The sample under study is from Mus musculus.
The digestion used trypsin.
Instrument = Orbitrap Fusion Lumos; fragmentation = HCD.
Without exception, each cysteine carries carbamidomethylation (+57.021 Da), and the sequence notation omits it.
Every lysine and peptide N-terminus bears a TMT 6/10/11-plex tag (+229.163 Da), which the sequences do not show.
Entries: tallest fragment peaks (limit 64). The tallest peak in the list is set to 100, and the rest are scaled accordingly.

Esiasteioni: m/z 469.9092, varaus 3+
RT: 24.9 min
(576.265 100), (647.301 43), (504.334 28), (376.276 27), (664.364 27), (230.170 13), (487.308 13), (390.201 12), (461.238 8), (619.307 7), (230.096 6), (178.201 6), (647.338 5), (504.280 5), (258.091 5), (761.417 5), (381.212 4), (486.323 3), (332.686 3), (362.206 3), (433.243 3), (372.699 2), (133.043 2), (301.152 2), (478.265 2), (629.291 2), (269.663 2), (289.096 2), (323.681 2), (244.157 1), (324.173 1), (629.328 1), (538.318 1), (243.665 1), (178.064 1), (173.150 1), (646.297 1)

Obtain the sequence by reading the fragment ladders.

The precursor sits at m/z 469.9092 with charge 3+, so the neutral mass is 1406.706 Da.

Reading from the C-terminal end, the y series starts at water plus a proton (19.018):
y1 376.276: +357.258 = K(+229.16)
y2 504.334: +128.058 = Q
y3 664.364: +160.030 = C(+57.02)
y4 761.417: +97.053 = P
Spacing between the final y ion and MH+: 646.30 = an unresolved gap

b series, N-terminal residue first, counted from a proton (1.007):
b1 390.201: +389.194 = C(+57.02) with the terminal +229.16
b2 461.238: +71.037 = A
b3 576.265: +115.027 = D
b4 647.301: +71.036 = A

The sequence assigned to this spectrum is CADAPCQK, and its computed mass is 1406.705 Da.

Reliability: 0.99
Fragment annotation: 576.265 b3, 647.301 b4, 504.334 y2, 376.276 y1, 664.364 y3, 230.170 intact tag, 487.308 y2-NH3, 390.201 b1, 461.238 b2, 619.307 a4, 230.096 PC-CO internal, 647.338 y3-NH3, 258.091 PC internal, 761.417 y4, 381.212 y4 2+, 486.323 y2-H2O, 332.686 y3 2+, 362.206 a1, 433.243 a2, 372.699 y4-NH3 2+, 133.043 imm C(cam), 629.291 b4-H2O, 289.096 CQ internal, 244.157 y2-NH3 2+, 324.173 y3-NH3 2+